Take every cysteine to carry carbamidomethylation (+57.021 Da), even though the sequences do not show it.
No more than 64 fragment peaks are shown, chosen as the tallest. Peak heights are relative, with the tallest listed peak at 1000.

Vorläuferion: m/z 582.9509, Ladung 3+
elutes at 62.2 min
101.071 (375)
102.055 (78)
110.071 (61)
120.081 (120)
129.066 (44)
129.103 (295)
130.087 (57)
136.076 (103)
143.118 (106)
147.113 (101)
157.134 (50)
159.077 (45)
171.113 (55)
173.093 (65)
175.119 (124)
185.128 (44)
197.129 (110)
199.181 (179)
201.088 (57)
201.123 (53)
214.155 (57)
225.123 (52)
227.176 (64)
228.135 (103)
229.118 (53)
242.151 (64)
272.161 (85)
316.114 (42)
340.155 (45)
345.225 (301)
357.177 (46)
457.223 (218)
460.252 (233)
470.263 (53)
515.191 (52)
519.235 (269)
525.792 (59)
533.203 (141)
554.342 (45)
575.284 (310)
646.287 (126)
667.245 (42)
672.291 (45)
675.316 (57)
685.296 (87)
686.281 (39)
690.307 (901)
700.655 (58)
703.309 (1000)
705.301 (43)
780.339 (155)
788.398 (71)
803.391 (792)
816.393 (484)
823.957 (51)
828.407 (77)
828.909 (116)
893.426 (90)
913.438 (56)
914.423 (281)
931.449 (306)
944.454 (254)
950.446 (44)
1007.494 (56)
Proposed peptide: KCEDIGIQIDDDGIR, confident, 99%
Modified residues: only the fixed ones
Molecular formula: C71H119N21O28S
Precursor neutral mass: 1745.831 Da
Specificity: one end was not made by the enzyme
Stretches of unproven order: K1-D4, G13-I14
Ions assigned:
101.071 (375) "Q immonium"
102.055 (78) "E immonium"
110.071 (61) "unassigned"
120.081 (120) "unassigned"
129.066 (44) "unassigned"
129.103 (295) "unassigned"
130.087 (57) "unassigned"
136.076 (103) "unassigned"
143.118 (106) "int IG-CO"
147.113 (101) "unassigned"
157.134 (50) "unassigned"
159.077 (45) "unassigned"
171.113 (55) "int IG"
173.093 (65) "unassigned"
175.119 (124) "y1+"
185.128 (44) "unassigned"
197.129 (110) "unassigned"
199.181 (179) "unassigned"
201.088 (57) "unassigned"
201.123 (53) "int DI-CO"
214.155 (57) "int IQ-CO"
225.123 (52) "unassigned"
227.176 (64) "unassigned"
228.135 (103) "unassigned"
229.118 (53) "int DI"
242.151 (64) "int IQ"
272.161 (85) "unassigned"
316.114 (42) "unassigned"
340.155 (45) "unassigned"
345.225 (301) "y3+"
357.177 (46) "int QID"
457.223 (218) "y8-H2O++"
460.252 (233) "y4+"
470.263 (53) "int IQID"
515.191 (52) "b4-H2O+"
519.235 (269) "unassigned"
525.792 (59) "unassigned"
533.203 (141) "b4+"
554.342 (45) "unassigned"
575.284 (310) "y5+"
646.287 (126) "b5+"
667.245 (42) "unassigned"
672.291 (45) "y6-H2O+"
675.316 (57) "a6+"
685.296 (87) "b6-H2O+"
686.281 (39) "b6-NH3+"
690.307 (901) "y6+"
700.655 (58) "unassigned"
703.309 (1000) "b6+"
705.301 (43) "unassigned"
780.339 (155) "unassigned"
788.398 (71) "a7+"
803.391 (792) "y7+"
816.393 (484) "b7+"
823.957 (51) "unassigned"
828.407 (77) "unassigned"
828.909 (116) "unassigned"
893.426 (90) "unassigned"
913.438 (56) "y8-H2O+"
914.423 (281) "y8-NH3+"
931.449 (306) "y8+"
944.454 (254) "b8+"
950.446 (44) "unassigned"
1007.494 (56) "unassigned"

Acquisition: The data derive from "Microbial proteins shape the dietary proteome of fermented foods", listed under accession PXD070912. Sample conditions: material: tempeh; extract: SDS lysate, S-Trap tryptic peptides. Protease for the digest: trypsin. Instrument used: Orbitrap Exploris 480. Fragmentation used: HCD.